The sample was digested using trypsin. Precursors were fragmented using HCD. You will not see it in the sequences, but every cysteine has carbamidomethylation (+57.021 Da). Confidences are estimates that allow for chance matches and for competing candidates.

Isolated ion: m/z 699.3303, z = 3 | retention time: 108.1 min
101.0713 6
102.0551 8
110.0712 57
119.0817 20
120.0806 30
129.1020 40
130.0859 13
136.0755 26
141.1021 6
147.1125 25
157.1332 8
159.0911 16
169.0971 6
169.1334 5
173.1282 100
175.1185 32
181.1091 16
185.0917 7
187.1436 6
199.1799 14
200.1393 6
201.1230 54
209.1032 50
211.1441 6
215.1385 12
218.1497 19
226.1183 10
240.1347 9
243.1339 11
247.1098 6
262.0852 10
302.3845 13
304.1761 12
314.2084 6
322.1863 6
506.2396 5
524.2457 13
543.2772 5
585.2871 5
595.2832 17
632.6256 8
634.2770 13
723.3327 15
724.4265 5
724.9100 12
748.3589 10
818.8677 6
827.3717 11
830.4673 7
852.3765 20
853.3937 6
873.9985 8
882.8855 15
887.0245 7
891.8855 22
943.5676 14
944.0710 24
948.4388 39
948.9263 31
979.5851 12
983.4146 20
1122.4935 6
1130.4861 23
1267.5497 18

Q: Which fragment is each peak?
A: imm(Q) = 101.0713 | imm(E) = 102.0551 | imm(H) = 110.0712 | imm(F) = 120.0806 | a2+ = 173.1282 | y1+ = 175.1185 | b2+ = 201.1230 | LE-CO internal = 215.1385 | LE internal = 243.1339 | b3+ = 314.2084 | y4-H2O+ = 506.2396 | y4+ = 524.2457 | y5+ = 595.2832 | y15+++ = 632.6256 | y10++ = 634.2770 | y6+ = 723.3327 | y13-NH3++ = 818.8677 | y13++ = 827.3717 | y7+ = 852.3765 | y7+ M+1 = 853.3937 | y14-H2O++ = 882.8855 | y14++ = 891.8855 | y15++ = 948.4388 | y15++ M+1 = 948.9263 | y8+ = 983.4146 | y9+ = 1130.4861 | y10+ = 1267.5497

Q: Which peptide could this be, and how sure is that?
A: SLLEEEKHFMEQASFDR (confidence 0.99)